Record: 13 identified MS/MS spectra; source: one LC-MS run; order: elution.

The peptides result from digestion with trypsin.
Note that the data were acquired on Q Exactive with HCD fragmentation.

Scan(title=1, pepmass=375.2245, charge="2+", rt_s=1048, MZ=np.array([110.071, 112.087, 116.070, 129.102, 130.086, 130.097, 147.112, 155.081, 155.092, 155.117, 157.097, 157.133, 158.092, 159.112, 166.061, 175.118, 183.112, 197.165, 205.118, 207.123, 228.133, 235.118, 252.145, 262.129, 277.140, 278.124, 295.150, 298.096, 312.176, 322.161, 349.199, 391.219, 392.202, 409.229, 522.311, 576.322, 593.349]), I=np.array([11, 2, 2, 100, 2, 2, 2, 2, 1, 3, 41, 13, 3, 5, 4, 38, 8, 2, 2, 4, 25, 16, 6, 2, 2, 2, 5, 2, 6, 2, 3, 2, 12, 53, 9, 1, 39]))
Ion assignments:
ion	m/z
imm H	110.071
imm R-NH3	112.087
a2	129.102
b2	157.097
y1-NH3	158.092
y1	175.118
PH-CO internal	207.123
b3	228.133
PH internal	235.118
y2-NH3	295.150
y2	312.176
y3-H2O	391.219
y3-NH3	392.202
y3	409.229
y4	522.311
y5-NH3	576.322
y5	593.349
Potential peptides:
1. GVALPHR (confidence 98%)
Precursor mass error: +0.1 ppm | Bond coverage: 5 of 6 | Measured neutral mass: 748.434 Da | Order not shown by the fragments: G1-V2

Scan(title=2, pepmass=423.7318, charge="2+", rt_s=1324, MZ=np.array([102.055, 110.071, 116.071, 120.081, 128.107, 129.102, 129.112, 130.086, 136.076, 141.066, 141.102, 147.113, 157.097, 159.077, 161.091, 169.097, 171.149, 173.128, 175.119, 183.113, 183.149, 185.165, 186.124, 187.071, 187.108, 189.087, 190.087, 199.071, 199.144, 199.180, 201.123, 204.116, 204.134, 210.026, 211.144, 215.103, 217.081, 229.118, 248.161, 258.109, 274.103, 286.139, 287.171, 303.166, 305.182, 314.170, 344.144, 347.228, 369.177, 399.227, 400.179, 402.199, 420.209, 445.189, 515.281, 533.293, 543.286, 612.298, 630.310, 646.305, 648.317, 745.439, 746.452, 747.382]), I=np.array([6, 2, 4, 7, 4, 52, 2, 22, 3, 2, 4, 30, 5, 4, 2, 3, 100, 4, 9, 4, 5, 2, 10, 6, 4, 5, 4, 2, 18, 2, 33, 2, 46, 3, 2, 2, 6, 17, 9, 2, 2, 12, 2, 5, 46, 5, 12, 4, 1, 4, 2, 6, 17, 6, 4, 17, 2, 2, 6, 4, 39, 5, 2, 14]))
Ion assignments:
ion	m/z
y1-H2O	129.102
y1-NH3	130.086
TG-H2O internal	141.066
y1	147.113
TG internal	159.077
a2	171.149
y2-H2O	186.124
y2-NH3	187.108
DT-CO internal	189.087
DT-H2O internal	199.071
b2	199.144
DL-CO internal	201.123
y2	204.134
VD internal	215.103
DT internal	217.081
DL internal	229.118
DTG internal	274.103
y3-H2O	287.171
y3	305.182
b3	314.170
DLD internal	344.144
y4-H2O	402.199
y4	420.209
DLDT internal	445.189
y5-H2O	515.281
y5	533.293
y6-H2O	630.310
y6	648.317
y7	747.382
Potential peptides:
1. VVDLDTGK (confidence 99%)
Precursor mass error: -0.5 ppm | Bond coverage: 7 of 7 | Measured neutral mass: 845.449 Da | Order not shown by the fragments: none

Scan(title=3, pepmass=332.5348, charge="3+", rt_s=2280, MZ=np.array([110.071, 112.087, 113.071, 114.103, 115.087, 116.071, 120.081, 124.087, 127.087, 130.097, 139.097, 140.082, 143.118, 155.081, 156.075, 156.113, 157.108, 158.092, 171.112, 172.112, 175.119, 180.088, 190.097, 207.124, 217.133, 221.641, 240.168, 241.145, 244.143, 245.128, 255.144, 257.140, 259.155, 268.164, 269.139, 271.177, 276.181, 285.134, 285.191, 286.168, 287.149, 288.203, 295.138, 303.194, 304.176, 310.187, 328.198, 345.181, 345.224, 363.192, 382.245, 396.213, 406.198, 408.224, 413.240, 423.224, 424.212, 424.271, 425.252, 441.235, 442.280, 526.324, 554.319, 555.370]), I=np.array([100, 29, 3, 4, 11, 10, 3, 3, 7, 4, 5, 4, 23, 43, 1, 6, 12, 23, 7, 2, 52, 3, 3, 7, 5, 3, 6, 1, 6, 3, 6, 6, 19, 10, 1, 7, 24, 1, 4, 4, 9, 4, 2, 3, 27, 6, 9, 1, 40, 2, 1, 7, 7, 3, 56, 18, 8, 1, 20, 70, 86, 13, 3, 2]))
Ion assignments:
ion	m/z
imm H	110.071
imm R-NH3	112.087
imm F	120.081
PG-CO internal	127.087
GI-CO internal	143.118
PG internal	155.081
y1-H2O	157.108
y1-NH3	158.092
GI internal	171.112
y1	175.119
y4++	221.641
FH-CO internal	257.140
LPG internal	268.164
y2-NH3	271.177
a2	276.181
FH internal	285.134
b2-H2O	286.168
b2-NH3	287.149
y2	288.203
b2	304.176
y3-NH3	328.198
y3	345.224
a3	413.240
b3-H2O	423.224
b3-NH3	424.212
y4-NH3	425.252
b3	441.235
y4	442.280
a4	526.324
b4	554.319
Potential peptides:
1. RFHLPGIR (confidence 99%)
Precursor mass error: +0.1 ppm | Bond coverage: 6 of 7 | Measured neutral mass: 994.583 Da | Order not shown by the fragments: R1-F2

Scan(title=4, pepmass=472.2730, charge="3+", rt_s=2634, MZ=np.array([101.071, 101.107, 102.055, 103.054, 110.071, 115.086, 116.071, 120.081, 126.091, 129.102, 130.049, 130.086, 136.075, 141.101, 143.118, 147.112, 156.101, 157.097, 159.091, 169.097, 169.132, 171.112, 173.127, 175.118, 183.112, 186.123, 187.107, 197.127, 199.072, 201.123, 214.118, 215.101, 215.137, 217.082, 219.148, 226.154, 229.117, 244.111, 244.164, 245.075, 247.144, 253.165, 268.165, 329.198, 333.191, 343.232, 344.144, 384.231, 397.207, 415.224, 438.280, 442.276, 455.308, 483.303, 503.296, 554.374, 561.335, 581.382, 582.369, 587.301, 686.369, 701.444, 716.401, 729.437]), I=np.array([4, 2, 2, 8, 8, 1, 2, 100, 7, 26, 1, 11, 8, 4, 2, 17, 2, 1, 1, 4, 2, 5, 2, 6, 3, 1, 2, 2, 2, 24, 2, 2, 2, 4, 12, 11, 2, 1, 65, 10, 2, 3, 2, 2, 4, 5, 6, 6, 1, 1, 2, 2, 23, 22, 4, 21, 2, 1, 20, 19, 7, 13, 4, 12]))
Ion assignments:
ion	m/z
imm K	101.107
imm E	102.055
imm F	120.081
y1-H2O	129.102
y1-NH3	130.086
y1	147.112
GV internal	157.097
VP-CO internal	169.132
VD-CO internal	187.107
VP internal	197.127
EV-CO internal	201.123
GGV internal	214.118
VD internal	215.101
DE-CO internal	217.082
VF-CO internal	219.148
y2-H2O	226.154
EV internal	229.117
y2	244.164
DE internal	245.075
VF internal	247.144
b2-NH3	253.165
y3	343.232
VDE internal	344.144
b4	384.231
a5	455.308
b5	483.303
a6	554.374
b6	582.369
y5	587.301
y6	686.369
a7	701.444
b7	729.437
Potential peptides:
1. LRGGVVFVDEVPK (confidence 99%)
Precursor mass error: -0.6 ppm | Bond coverage: 8 of 12 | Measured neutral mass: 1413.797 Da | Order not shown by the fragments: L1-G4, D9-E10

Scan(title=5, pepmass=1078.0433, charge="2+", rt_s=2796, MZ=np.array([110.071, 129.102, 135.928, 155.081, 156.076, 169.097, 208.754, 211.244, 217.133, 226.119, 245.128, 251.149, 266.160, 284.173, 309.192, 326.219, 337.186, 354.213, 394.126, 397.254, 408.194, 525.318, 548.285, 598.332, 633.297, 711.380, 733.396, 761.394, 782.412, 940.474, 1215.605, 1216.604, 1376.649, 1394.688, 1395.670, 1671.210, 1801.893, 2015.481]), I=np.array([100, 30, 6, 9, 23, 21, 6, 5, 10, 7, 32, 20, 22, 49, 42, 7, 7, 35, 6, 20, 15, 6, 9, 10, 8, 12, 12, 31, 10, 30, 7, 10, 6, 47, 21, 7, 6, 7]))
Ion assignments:
ion	m/z
imm H	110.071
y1-H2O	129.102
GP internal	155.081
b2-NH3	169.097
PF-CO internal	217.133
GPA internal	226.119
PF internal	245.128
LH internal	251.149
y2-H2O	266.160
y2	284.173
a4	326.219
b4-NH3	337.186
b4	354.213
y3	397.254
PFY internal	408.194
y4	525.318
b6	598.332
y6	711.380
a7	733.396
b7	761.394
y7	782.412
y9	940.474
b11	1215.605
b11 13C	1216.604
y13	1394.688
y16	1801.893
Potential peptides:
1. KGPAPFYPLEDGTAGEQLHK (confidence 90%)
Precursor mass error: -1.2 ppm | Bond coverage: 9 of 19 | Measured neutral mass: 2154.072 Da | Order not shown by the fragments: K1-A4, P5-F6, P8-D11, G12-T13, G15-E16, H19-K20

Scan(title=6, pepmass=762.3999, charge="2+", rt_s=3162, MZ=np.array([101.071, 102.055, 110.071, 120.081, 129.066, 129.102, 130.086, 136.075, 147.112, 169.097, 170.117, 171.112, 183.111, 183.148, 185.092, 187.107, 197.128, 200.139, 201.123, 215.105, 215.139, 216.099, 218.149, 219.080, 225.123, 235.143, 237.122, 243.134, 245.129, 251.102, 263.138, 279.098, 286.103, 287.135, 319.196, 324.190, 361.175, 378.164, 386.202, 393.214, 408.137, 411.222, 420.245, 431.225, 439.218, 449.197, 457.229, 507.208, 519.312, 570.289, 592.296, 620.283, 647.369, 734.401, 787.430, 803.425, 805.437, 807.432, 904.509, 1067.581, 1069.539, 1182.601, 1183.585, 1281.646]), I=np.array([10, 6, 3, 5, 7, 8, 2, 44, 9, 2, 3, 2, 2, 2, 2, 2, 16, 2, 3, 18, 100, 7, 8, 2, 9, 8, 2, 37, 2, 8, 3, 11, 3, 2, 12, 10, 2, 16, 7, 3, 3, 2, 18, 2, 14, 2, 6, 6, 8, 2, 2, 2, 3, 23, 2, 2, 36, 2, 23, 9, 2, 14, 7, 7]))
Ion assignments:
ion	m/z
imm Q	101.071
a1	102.055
y1-H2O	129.102
y1-NH3	130.086
imm Y	136.075
y1	147.112
VA internal	171.112
y2-H2O	200.139
y2-NH3	201.123
a2	215.139
SQ internal	216.099
y2	218.149
b2-H2O	225.123
YV-CO internal	235.143
b2	243.134
DY-CO internal	251.102
YV internal	263.138
DY internal	279.098
ASQ internal	287.135
y3	319.196
b3-H2O	324.190
VDY internal	378.164
VASQ internal	386.202
y4	420.245
b4-H2O	439.218
b4	457.229
y5	519.312
a5	592.296
b5	620.283
y6	647.369
y7	734.401
y8-H2O	787.430
y8	805.437
y9	904.509
y10	1067.581
y11	1182.601
Potential peptides:
1. EIVDYVASQVTTAK (confidence 99%)
Precursor mass error: -1.7 ppm | Bond coverage: 12 of 13 | Measured neutral mass: 1522.785 Da | Order not shown by the fragments: E1-I2

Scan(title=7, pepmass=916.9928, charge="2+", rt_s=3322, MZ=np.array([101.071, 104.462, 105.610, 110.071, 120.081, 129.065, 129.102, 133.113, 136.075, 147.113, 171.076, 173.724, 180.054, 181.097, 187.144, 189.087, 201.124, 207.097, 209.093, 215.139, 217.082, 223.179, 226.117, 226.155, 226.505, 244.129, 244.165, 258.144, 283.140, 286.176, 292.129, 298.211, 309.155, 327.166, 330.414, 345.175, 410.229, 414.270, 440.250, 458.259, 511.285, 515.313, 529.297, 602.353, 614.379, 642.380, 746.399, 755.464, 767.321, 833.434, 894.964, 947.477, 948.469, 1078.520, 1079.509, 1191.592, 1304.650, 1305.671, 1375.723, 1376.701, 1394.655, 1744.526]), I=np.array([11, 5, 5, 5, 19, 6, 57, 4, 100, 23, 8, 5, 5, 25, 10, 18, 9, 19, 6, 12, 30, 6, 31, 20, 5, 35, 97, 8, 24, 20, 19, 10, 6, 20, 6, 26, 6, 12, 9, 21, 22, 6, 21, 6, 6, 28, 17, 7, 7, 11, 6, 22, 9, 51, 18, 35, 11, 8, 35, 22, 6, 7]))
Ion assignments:
ion	m/z
y1-H2O	129.102
y1	147.113
ST-H2O internal	171.076
TI-CO internal	187.144
ST internal	189.087
TI internal	215.139
b2-H2O	226.117
y2-H2O	226.155
b2	244.129
y2	244.165
TIA internal	286.176
IAL internal	298.211
b3-H2O	327.166
b3	345.175
y4	414.270
b4-H2O	440.250
b4	458.259
b5-H2O	511.285
y5	515.313
b5	529.297
y6	602.353
b6	642.380
y8	746.399
b7	755.464
y9	833.434
y10	947.477
y11	1078.520
y12	1191.592
y14	1375.723
Potential peptides:
1. DKTIALIMNSSGSTGLPK (confidence 99%)
Precursor mass error: -0.2 ppm | Bond coverage: 14 of 17 | Measured neutral mass: 1831.971 Da | Order not shown by the fragments: D1-K2, S11-G12, G15-L16

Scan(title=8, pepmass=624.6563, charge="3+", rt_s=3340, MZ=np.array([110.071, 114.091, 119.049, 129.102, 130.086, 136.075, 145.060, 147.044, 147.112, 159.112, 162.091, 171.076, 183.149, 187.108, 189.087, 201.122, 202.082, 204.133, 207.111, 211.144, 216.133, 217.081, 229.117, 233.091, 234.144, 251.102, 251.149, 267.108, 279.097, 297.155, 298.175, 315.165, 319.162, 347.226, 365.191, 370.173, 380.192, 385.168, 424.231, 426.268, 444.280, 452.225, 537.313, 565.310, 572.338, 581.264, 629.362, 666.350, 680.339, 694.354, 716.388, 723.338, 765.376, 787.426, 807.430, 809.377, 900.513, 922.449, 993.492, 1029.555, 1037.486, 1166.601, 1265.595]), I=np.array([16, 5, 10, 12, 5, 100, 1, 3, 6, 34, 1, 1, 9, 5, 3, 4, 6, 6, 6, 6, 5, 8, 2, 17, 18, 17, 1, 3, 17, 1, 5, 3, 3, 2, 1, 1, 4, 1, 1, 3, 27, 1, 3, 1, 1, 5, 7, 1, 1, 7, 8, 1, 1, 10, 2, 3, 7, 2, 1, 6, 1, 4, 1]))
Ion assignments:
ion	m/z
imm H	110.071
y1-H2O	129.102
y1-NH3	130.086
imm Y	136.075
SG internal	145.060
y1	147.112
PL-CO internal	183.149
LS internal	201.122
SN internal	202.082
PL internal	211.144
y2-H2O	216.133
DL internal	229.117
y2	234.144
a2	251.102
LH internal	251.149
HE internal	267.108
b2	279.097
LSN-H2O internal	297.155
PLS internal	298.175
LSN internal	315.165
y3	347.226
NLH internal	365.191
LHE internal	380.192
y4-H2O	426.268
y4	444.280
SNLH internal	452.225
y6	572.338
y7	629.362
y8	716.388
y9	787.426
y10	900.513
y11	1029.555
y12	1166.601
Potential peptides:
1. YDLSNLHEIASGGAPLSK (confidence 99%)
Precursor mass error: +2.4 ppm | Bond coverage: 12 of 17 | Measured neutral mass: 1870.947 Da | Order not shown by the fragments: Y1-D2, L3-L6, G13-A14

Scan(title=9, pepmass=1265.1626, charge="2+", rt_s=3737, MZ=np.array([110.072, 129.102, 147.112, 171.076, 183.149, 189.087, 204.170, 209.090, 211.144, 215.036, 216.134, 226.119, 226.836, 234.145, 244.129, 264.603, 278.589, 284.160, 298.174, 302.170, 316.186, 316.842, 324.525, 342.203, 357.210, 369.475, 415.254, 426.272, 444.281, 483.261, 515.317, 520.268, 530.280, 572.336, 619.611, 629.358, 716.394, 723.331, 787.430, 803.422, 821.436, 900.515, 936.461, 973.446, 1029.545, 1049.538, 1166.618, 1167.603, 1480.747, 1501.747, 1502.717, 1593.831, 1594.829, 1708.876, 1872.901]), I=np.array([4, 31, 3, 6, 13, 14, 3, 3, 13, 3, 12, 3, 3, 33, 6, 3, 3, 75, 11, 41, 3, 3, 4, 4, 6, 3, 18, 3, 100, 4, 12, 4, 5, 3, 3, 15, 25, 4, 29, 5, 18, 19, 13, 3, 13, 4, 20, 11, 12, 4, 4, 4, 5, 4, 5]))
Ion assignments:
ion	m/z
imm H	110.072
y1-H2O	129.102
y1	147.112
b2-H2O	171.076
PL-CO internal	183.149
b2	189.087
PL internal	211.144
y2-H2O	216.134
GAP internal	226.119
y2	234.145
DK internal	244.129
b3-H2O	284.160
PLS internal	298.174
b3	302.170
LID internal	342.203
IDK internal	357.210
b4	415.254
y4-H2O	426.272
y4	444.281
y5	515.317
b5	530.280
y6	572.336
y7	629.358
y8	716.394
y9	787.430
b7-H2O	803.422
b7	821.436
y10	900.515
b8	936.461
y11	1029.545
b9	1049.538
y12	1166.618
y15	1480.747
y16	1593.831
y16 13C	1594.829
y17	1708.876
Potential peptides:
1. STLIDKYDLSNLHEIASGGAPLSK (confidence 99%)
Precursor mass error: -0.6 ppm | Bond coverage: 18 of 23 | Measured neutral mass: 2528.311 Da | Order not shown by the fragments: S1-T2, K6-Y7, S10-L12, P21-L22

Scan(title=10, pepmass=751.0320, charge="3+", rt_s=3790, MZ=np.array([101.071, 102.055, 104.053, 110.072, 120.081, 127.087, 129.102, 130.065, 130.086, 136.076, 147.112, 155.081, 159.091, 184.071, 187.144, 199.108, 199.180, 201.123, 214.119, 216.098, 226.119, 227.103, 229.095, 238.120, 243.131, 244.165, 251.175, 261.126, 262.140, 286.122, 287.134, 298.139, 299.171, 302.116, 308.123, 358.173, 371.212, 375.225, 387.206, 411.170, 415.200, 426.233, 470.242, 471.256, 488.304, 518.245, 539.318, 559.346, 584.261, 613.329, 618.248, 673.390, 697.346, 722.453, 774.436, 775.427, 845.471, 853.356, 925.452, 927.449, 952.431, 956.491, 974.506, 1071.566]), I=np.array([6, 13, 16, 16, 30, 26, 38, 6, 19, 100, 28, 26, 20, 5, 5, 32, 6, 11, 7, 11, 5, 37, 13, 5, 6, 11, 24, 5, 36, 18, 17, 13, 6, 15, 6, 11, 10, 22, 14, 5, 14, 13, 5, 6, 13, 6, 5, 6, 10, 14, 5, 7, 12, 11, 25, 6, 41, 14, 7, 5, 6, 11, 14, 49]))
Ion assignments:
ion	m/z
imm E	102.055
imm M	104.053
a2	127.087
y1-H2O	129.102
y1-NH3	130.086
imm Y	136.076
y1	147.112
b2	155.081
PE-CO internal	199.108
VN internal	214.119
TN internal	216.098
PE internal	227.103
NN internal	229.095
b3-CH4SO	238.120
M(ox)I internal	261.126
y2	262.140
ATN internal	287.134
PEA internal	298.139
NAL internal	299.171
b3	302.116
SGY internal	308.123
ATNA internal	358.173
y3	375.225
a4	387.206
b4	415.200
y4	488.304
y5	559.346
y6	673.390
y7	774.436
y8	845.471
b8	853.356
b9	952.431
y9-H2O	956.491
y9	974.506
y10	1071.566
Potential peptides:
1. GPM(ox)IMSGYVNNPEATNALIDK (confidence 90%)
2. GPMIM(ox)SGYVNNPEATNALIDK (confidence 5%)
Precursor mass error: +3.6 ppm | Bond coverage: 15 of 20 | Measured neutral mass: 2250.074 Da | Order not shown by the fragments: G1-P2, M5-Y8

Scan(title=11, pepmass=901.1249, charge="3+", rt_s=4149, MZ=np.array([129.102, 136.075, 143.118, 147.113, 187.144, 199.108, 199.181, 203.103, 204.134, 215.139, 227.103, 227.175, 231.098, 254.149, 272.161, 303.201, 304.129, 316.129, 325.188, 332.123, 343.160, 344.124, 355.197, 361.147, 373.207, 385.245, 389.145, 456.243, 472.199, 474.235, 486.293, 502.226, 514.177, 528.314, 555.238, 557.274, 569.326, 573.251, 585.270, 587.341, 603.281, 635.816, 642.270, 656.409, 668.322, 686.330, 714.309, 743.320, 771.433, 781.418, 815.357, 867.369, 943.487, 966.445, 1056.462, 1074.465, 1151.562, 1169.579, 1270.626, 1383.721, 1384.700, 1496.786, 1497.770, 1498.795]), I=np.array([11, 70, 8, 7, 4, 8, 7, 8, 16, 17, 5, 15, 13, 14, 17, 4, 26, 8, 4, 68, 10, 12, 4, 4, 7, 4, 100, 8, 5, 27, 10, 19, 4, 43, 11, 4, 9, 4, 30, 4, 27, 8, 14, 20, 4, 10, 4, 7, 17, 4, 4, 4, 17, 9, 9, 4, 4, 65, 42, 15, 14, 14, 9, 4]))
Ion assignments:
ion	m/z
y1-H2O	129.102
imm Y	136.075
y1	147.113
LT-CO internal	187.144
TP internal	199.108
IL-CO internal	199.181
TT internal	203.103
y2	204.134
LT internal	215.139
PE internal	227.103
IL internal	227.175
TE internal	231.098
GLT-H2O internal	254.149
GLT internal	272.161
y3	303.201
a3	304.129
PGAV internal	325.188
b3	332.123
a4	361.147
TSAI internal	373.207
SAIL internal	385.245
b4	389.145
a5	474.235
b5	502.226
PEGDD internal	514.177
y6	528.314
b6-H2O	585.270
b6	603.281
y13++	635.816
PEGDDK internal	642.270
y7	656.409
b7-H2O	714.309
y8	771.433
b8-H2O	815.357
y10	943.487
b11-H2O	1074.465
y12-H2O	1151.562
y12	1169.579
y13	1270.626
y14	1383.721
y15	1496.786
Potential peptides:
1. (pyro)-QGYGLTETTSAILITPEGDDKPGAVGK (confidence 99%)
Precursor mass error: +1.3 ppm | Bond coverage: 15 of 26 | Measured neutral mass: 2700.353 Da | Order not shown by the fragments: Q1-Y3, E7-I12, P16-E17, G18-D19, P22-A24

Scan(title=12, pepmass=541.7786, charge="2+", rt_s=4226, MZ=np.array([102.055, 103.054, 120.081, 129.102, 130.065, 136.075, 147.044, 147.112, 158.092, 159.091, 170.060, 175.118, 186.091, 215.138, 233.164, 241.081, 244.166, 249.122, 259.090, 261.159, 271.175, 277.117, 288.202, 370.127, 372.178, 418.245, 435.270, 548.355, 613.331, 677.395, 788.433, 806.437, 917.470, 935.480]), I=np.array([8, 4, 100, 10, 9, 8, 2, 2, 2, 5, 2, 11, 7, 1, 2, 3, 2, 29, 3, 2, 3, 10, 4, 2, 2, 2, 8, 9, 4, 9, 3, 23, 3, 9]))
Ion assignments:
ion	m/z
imm E	102.055
imm F	120.081
y1-NH3	158.092
y1	175.118
LF-CO internal	233.164
EE-H2O internal	241.081
a2	249.122
EE internal	259.090
LF internal	261.159
y2-NH3	271.175
b2	277.117
y2	288.202
EEL internal	372.178
y3-NH3	418.245
y3	435.270
y4	548.355
y5	677.395
y6-H2O	788.433
y6	806.437
y7-H2O	917.470
y7	935.480
Potential peptides:
1. FEEELFLR (confidence 99%)
Precursor mass error: -1.6 ppm | Bond coverage: 7 of 7 | Measured neutral mass: 1081.543 Da | Order not shown by the fragments: none

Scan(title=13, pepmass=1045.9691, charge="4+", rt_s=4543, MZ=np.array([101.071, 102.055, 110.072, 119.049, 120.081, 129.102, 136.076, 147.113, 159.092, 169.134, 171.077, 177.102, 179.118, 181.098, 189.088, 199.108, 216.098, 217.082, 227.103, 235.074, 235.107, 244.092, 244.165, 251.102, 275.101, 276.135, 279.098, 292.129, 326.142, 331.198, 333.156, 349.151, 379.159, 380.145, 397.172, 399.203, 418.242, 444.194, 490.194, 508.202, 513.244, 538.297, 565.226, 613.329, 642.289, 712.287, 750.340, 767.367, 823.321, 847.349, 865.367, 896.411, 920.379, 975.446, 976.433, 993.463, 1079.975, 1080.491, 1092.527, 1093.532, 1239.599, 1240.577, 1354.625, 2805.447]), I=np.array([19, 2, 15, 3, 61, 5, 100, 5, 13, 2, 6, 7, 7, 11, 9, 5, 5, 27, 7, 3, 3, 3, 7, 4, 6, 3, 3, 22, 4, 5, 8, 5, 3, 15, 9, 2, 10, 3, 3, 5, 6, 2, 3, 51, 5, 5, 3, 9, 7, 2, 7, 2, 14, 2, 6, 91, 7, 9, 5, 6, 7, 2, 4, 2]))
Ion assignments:
ion	m/z
imm Q	101.071
imm E	102.055
imm H	110.072
imm F	120.081
y1-H2O	129.102
imm Y	136.076
y1	147.113
a2	189.088
PE-CO internal	199.108
QS internal	216.098
b2	217.082
PE internal	227.103
SM(ox) internal	235.074
SF internal	235.107
NE internal	244.092
DY-CO internal	251.102
FQ internal	276.135
DY internal	279.098
YQ internal	292.129
QGF internal	333.156
YQG internal	349.151
b3	380.145
PPGF internal	399.203
y3	418.242
b4-H2O	490.194
b4	508.202
PPGFN internal	513.244
b5	565.226
PPGFNE internal	642.289
b6	712.287
y6-NH3	750.340
y6	767.367
b7-NH3	823.321
y7	896.411
y8-H2O	975.446
y8-NH3	976.433
y8	993.463
y9	1092.527
y9 13C	1093.532
y10	1239.599
y11	1354.625
Potential peptides:
1. TDYQGFQSM(ox)YTFVTSHLPPGFNEYDFVPESFDRDK (confidence 90%)
Precursor mass error: +0.0 ppm | Bond coverage: 13 of 34 | Measured neutral mass: 4179.847 Da | Order not shown by the fragments: T1-D2, Q7-Y24, S30-D32, R33-D34